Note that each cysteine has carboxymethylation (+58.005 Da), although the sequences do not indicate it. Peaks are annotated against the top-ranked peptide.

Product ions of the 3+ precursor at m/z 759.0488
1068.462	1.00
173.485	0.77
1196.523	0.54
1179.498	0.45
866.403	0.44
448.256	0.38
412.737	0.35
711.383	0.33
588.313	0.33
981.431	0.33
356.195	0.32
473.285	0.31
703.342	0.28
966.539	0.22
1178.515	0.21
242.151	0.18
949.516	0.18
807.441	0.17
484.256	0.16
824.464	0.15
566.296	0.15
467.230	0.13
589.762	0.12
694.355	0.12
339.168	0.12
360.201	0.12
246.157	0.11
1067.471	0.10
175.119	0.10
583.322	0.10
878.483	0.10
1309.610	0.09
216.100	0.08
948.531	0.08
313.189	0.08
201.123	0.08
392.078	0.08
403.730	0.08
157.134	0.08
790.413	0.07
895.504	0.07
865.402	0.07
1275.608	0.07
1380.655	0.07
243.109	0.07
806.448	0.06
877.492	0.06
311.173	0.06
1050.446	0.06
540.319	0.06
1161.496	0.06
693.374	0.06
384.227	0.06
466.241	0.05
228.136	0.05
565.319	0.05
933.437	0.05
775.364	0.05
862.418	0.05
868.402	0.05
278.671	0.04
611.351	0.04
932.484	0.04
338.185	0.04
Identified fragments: y1 +R = 175.119 | y2 +A = 246.157 | y3 +N = 360.201 | y4 +L = 473.285 | y5 +N[Deamidated] = 588.313 | y6 +D = 703.342 | y7 +Y = 866.403 | y8 +D = 981.431 | y9 +S = 1068.462 | y10 +Q = 1196.523 | y11 +I = 1309.610 | y12 +A = 1380.655 | b2 +QN = 243.109 | b3 +L = 356.195 | b4 +Q = 484.256 | b5 +V = 583.322 | b6 +Q = 711.383 | b7 +L = 824.464 | b8 +A = 895.504 | b9 +A = 966.539 | y9-H2O = 1050.446 | y10-H2O = 1178.515 | y10-NH3 = 1179.498 | y10-H2O 2+ = 589.762 | b3-H2O = 338.185 | b3-NH3 = 339.168 | b4-H2O = 466.241 | b4-NH3 = 467.230 | b5-H2O = 565.319 | b5-NH3 = 566.296 | b6-H2O = 693.374 | b6-NH3 = 694.355 | b7-H2O = 806.448 | b7-NH3 = 807.441 | b8-H2O = 877.492 | b8-NH3 = 878.483 | b9-H2O = 948.531 | b9-NH3 = 949.516 | internal QS = 216.100 | internal NL = 228.136 | internal LQ = 242.151 | internal QLA = 313.189 | internal QLAA = 384.227
Rank 1: QNLQVQLAAIQSDYDN[Deamidated]LNAR, probability 99%
Monoisotopic mass: 2274.1240 Da
Explained intensity: 75%
Bonds covered: 18 of 19
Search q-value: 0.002
Source protein: Paramyosin (MEDL_24660, A0A8S3RM96)
Position in protein: 253-272
Species: Mytilus edulis
Measured neutral mass: 2274.125 Da
Order not shown by the fragments: Q1-N2

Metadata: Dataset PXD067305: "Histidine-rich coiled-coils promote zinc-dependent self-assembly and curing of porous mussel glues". Source organism: Mytilus edulis. The proteins underwent trypsin digestion. Instrument for these spectra: Orbitrap Fusion.